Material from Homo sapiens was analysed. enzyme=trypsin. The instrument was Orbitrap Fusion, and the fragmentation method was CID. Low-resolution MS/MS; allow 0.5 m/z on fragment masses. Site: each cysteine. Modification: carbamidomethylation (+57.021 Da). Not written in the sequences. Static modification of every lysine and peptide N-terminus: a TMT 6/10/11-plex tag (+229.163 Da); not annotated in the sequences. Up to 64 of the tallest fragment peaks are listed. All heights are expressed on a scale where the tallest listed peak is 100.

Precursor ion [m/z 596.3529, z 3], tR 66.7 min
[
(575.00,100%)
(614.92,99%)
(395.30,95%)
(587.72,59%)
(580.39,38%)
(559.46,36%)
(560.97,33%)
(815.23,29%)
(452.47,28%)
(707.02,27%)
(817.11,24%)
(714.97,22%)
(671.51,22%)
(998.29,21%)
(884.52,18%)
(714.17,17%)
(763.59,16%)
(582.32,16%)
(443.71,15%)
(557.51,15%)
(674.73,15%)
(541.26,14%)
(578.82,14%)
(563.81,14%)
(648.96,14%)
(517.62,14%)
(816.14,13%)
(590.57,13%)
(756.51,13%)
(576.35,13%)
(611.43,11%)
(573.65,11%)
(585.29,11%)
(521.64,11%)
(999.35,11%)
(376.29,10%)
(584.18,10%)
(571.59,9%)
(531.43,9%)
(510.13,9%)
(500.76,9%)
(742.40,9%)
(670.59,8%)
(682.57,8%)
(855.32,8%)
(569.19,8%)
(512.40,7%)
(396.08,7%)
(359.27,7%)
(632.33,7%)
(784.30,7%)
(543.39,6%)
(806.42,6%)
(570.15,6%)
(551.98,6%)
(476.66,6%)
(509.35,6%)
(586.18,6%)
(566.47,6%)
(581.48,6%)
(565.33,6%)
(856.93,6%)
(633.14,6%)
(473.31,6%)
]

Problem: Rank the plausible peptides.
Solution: KSDNPLDIAVTR (99%)

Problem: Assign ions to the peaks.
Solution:
| m/z | ion |
|---|---|
| 395.30 | b3++ |
| 452.47 | b4++ |
| 557.51 | y10++ or b6++ |
| 559.46 | y5+ |
| 587.72 | b1+ |
| 590.57 | precursor-H2O+++ |
| 614.92 | b7++ |
| 671.51 | b8++ |
| 674.73 | b2+ or y6+ |
| 707.02 | b9++ |
| 756.51 | b10++ |
| 884.52 | y8+ |

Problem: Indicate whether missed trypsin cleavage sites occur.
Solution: 1, after K1.

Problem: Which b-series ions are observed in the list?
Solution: b1, b3, b4, b7, b8, b9 and b10.